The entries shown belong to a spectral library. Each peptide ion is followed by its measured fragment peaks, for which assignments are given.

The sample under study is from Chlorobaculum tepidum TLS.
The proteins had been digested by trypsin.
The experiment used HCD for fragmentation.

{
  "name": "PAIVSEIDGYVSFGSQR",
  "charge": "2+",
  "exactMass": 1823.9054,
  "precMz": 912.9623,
  "MZ": [1543.742,1454.789,1453.784,1444.666,1426.671,1357.642,1307.697,1257.657,1244.710,1243.710,1228.595,1186.683,1158.597,1138.595,1115.511,1073.597,1002.371,1002.262,1000.483,990.569,989.499,943.460,875.409,843.494,782.416,780.397,761.367,759.362,730.408,713.379,681.331,648.283,602.351,526.248,489.268,466.302,462.219,398.240,388.135,383.157,381.250,372.174,371.192,370.125,353.256,325.188,296.197,282.181,260.197,259.092,258.144,256.128,254.113,244.093,243.134,241.082,238.118,217.081,215.139,204.133,201.123,197.128,185.165,185.092],
  "rel": [355,270,226,970,155,131,142,243,252,219,296,119,404,134,501,293,113,121,999,221,126,161,342,216,254,209,144,379,389,146,209,379,266,109,291,110,133,192,165,155,176,121,123,133,129,146,118,724,282,188,115,112,184,185,417,140,163,129,323,155,109,519,190,224],
  "assignment": ["y14","","","y13","y13-H2O","y12","","","","","y11","","","","y10","","","","y9","","","y8","","","","y7","","","","","y6","","","","","","","","","","b4","","","","a4","","","b3","","","","","","","","","","","","","","","",""]
}
Confidence: 99%

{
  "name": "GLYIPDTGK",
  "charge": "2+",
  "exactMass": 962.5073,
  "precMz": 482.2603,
  "MZ": [951.719,875.418,865.439,850.466,849.474,839.455,793.406,785.468,779.430,765.412,764.396,739.384,702.433,701.430,692.379,635.351,630.346,591.278,588.347,522.268,517.262,507.252,499.251,489.244,488.300,428.215,423.260,420.208,411.187,383.167,369.177,368.218,357.177,351.167,334.176,315.131,314.135,312.154,305.182,303.177,298.140,293.577,289.156,277.155,261.127,256.093,253.191,249.159,246.156,244.092,237.135,237.123,225.196,215.140,213.086,204.134,201.123,197.128,195.076,187.144,186.087,185.128,183.113,180.102],
  "rel": [59,65,117,274,65,60,82,120,195,72,202,112,226,136,71,155,126,117,125,102,999,85,115,58,82,75,192,102,62,140,273,60,188,58,177,109,84,60,356,143,65,57,90,104,68,93,80,301,86,70,59,76,608,61,111,100,113,59,100,71,57,206,102,221],
  "assignment": ["","","","","","","y7","","","","","","","","","","y6","","","","y5","","y5-H2O","","","","","y4","","","","","","","b3","","int PDT","","y3","","","","","","","","","","","","","","","","","y2","","","","","","","",""]
}
Confidence: 99%

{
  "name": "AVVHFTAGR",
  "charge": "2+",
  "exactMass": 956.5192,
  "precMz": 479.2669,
  "MZ": [919.783,844.416,787.421,729.388,711.346,688.352,655.360,647.811,641.373,612.301,601.294,583.283,551.294,546.263,534.267,533.283,530.257,522.280,513.230,446.753,443.747,443.156,424.869,407.239,404.225,394.215,384.203,379.246,375.171,365.198,360.196,347.139,344.679,339.202,335.675,316.134,315.166,304.161,303.177,285.135,283.921,272.369,265.632,259.108,257.140,253.432,252.135,249.123,245.096,244.128,240.133,237.134,231.112,227.102,226.119,220.108,217.099,212.178,212.103,209.139,203.066,201.123,186.091,183.113],
  "rel": [31,132,287,111,62,540,44,35,104,38,254,38,999,31,45,40,429,45,40,43,37,44,33,85,392,121,31,42,31,37,45,31,658,46,43,30,38,178,54,141,31,28,51,77,68,30,46,127,64,67,42,169,310,38,76,73,30,30,55,80,61,75,39,44],
  "assignment": ["","","y7","","","y6","b6","","","","","","y5","","y5-NH3","y5-H2O","","","","","y8²⁺","","","b4","y4","y7²⁺","int VHF","a4","","","","","y6²⁺","","y6-H2O²⁺","","","","y3","int HF","","","","","int HF-CO","","","int FT","","","","int VH","int FT-H2O","","","","","","","int VH-CO","","","",""]
}
Confidence: 99%

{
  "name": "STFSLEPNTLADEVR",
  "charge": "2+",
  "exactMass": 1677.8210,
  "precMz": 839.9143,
  "MZ": [1343.679,1257.651,1256.646,1233.582,1205.624,1169.581,1143.564,1125.553,1072.535,1014.521,997.502,996.511,917.469,900.436,803.425,714.345,702.377,636.339,617.294,589.294,520.243,518.258,500.248,426.235,423.187,405.177,403.230,387.167,376.154,370.140,358.143,353.182,348.192,336.155,335.171,330.181,330.163,318.145,313.150,312.155,300.136,295.140,290.149,274.187,273.123,268.165,261.126,257.162,257.148,249.123,243.133,242.149,235.107,233.131,225.123,221.128,217.097,215.139,212.103,207.112,201.123,197.128,189.087,185.128],
  "rel": [73,75,53,21,22,34,202,65,19,999,75,37,59,36,60,58,53,18,19,81,30,58,33,21,30,113,210,48,63,19,25,32,41,43,21,45,19,176,76,44,20,20,20,155,24,27,24,21,18,23,27,29,96,56,23,30,43,28,57,34,72,28,103,19],
  "assignment": ["y12","y11 13C","y11","","","","y10","y10-H2O","b10-H2O","y9","y9-NH3","y9-H2O","y8","y8-NH3","y7","","y6","","","y5","","y4","y4-H2O","int PNTL","b4","b4-H2O","y3","","","","","","int FSL","b3","","int FSL-H2O","int SLE","b3-H2O","int PNT","int SLE-H2O","","int PNT-H2O","","y2","","","","y2-NH3","","int TF","int LE","","int FS","","int LE-H2O","int TF-CO","int FS-H2O","int TL","int PN","int FS-CO","int SL","int TL-H2O","b2","int LA"]
}
Confidence: 99%

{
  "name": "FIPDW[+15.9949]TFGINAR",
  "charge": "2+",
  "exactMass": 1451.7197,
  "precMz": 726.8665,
  "MZ": [1297.764,1223.587,1222.592,1210.598,1192.574,1128.777,1124.525,1123.516,1097.516,1095.522,1053.488,1052.486,1033.521,980.494,966.475,962.484,945.452,924.443,923.444,778.420,776.374,721.400,677.373,663.286,596.790,587.787,549.245,539.259,530.305,498.338,498.199,481.746,472.740,466.276,415.161,400.256,397.209,360.199,356.194,355.199,328.169,326.172,286.119,280.166,268.165,261.159,244.165,243.134,243.108,235.145,233.165,229.101,215.139,213.160,213.087,201.123,201.106,197.128,187.144,187.107,185.164,185.128,185.092,181.097],
  "rel": [64,180,88,118,802,63,500,110,209,593,126,116,217,682,85,999,82,161,104,439,90,107,635,113,156,76,73,81,388,75,95,548,87,120,190,128,66,106,146,71,206,89,94,69,132,183,67,98,190,86,886,63,85,84,407,61,103,212,92,61,109,69,162,61],
  "assignment": ["","","","","y10","","","","","y9","","","","y8","","y8-H2O","","","","y7","","","y6","","y10²⁺","y10-H2O²⁺","","y9-H2O²⁺","y5","","","y8-H2O²⁺","","","int PDW[+15.9949]","","","y3","int GINA","","","int IPD","","","","b2","","","","","a2","","","","int PD","","","","","","","","int PD-CO",""]
}
Confidence: 90%